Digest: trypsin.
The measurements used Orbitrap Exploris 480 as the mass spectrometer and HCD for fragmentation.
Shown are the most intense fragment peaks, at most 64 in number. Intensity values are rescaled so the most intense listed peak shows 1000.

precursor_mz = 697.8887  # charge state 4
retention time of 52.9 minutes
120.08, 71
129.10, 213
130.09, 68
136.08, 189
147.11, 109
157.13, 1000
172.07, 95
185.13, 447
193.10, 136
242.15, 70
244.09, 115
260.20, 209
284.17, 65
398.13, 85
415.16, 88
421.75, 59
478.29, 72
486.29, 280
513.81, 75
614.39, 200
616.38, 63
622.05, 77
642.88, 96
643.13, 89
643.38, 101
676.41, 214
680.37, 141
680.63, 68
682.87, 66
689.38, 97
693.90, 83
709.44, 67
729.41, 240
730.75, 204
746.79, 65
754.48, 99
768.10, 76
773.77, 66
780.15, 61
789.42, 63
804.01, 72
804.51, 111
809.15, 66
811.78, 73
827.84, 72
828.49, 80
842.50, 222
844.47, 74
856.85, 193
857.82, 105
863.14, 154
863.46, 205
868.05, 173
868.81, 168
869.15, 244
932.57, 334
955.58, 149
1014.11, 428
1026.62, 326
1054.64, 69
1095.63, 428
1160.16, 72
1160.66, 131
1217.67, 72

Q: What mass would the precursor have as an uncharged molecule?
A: (m/z − 1.00728) × 4 = 2787.526 Da.

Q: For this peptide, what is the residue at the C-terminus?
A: It is lysine (K).

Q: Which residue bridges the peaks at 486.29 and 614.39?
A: gap=128.10; residue=lysine (K); residue mass=128.09

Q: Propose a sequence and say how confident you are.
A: ALGNNEYYEQVLRVIALLDKPEIK, probability 0.99

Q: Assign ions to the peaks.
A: y1 (147.11) | y2 (260.20) | y4 (486.29) | y5 (614.39) | y6 (729.41) | y7 (842.50) | y7++ (421.75) | y8 (955.58) | y8++ (478.29) | y9 (1026.62) | y9++ (513.81) | y13++ (754.48) | y14++ (804.01) | y15++ (868.05) | y16++ (932.57) | y16+++ (622.05) | y17++ (1014.11) | y17+++ (676.41) | y18++ (1095.63) | y18+++ (730.75) | y19++ (1160.16) | y19+++ (773.77) | y20+++ (811.78) | y22+++ (868.81) | b2 (185.13) | b3 (242.15) | y1-H2O (129.10) | y1-NH3 (130.09) | a2 (157.13) | int GN (172.07) | int NE (244.09) | int GNNE (415.16) | Imm-Y (136.08) | y14++ isotope (804.51) | y19++ isotope (1160.66)